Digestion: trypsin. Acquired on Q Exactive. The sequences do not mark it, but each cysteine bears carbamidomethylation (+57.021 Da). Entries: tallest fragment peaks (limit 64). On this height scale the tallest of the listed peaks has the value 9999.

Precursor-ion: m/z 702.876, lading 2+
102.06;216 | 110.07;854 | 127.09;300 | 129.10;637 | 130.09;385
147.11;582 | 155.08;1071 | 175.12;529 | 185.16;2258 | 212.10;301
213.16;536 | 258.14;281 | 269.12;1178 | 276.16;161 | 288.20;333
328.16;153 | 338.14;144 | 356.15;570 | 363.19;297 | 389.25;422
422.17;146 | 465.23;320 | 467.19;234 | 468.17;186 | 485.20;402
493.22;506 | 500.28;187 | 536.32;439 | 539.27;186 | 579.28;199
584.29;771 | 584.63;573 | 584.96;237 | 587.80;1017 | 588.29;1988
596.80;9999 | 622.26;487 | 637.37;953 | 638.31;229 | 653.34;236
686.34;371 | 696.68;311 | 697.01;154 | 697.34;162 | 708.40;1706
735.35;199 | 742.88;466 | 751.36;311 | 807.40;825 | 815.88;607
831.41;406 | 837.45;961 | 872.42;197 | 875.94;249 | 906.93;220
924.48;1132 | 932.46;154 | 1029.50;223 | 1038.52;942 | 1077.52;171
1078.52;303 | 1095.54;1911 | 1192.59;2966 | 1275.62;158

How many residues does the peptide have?
13 residues long.

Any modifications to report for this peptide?
Negative.

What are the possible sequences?
VIPGNSEATFTLR (0.99)

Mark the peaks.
{"y1": 175.12, "y2": 288.20, "y3": 389.25, "y4": 536.32, "y5": 637.37, "y6": 708.40, "y7": 837.45, "y8": 924.48, "y9": 1038.52, "y10": 1095.54, "y11": 1192.59, "y11^2+": 596.80, "y12^2+": 653.34, "b2": 213.16, "y10-NH3": 1078.52, "y10-H2O^2+": 539.27, "y11-H2O^2+": 587.80, "y11-NH3^2+": 588.29, "b8-NH3": 751.36, "a2": 185.16, "internal-PG-CO": 127.09, "internal-PG": 155.08, "internal-PGN": 269.12, "internal-PGNS": 356.15, "internal-PGNSE": 485.20, "immonium E": 102.06}

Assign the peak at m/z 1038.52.
m/z 1038.52 is due to y9, that is, the last 9 residues (NSEATFTLR), charge 1+.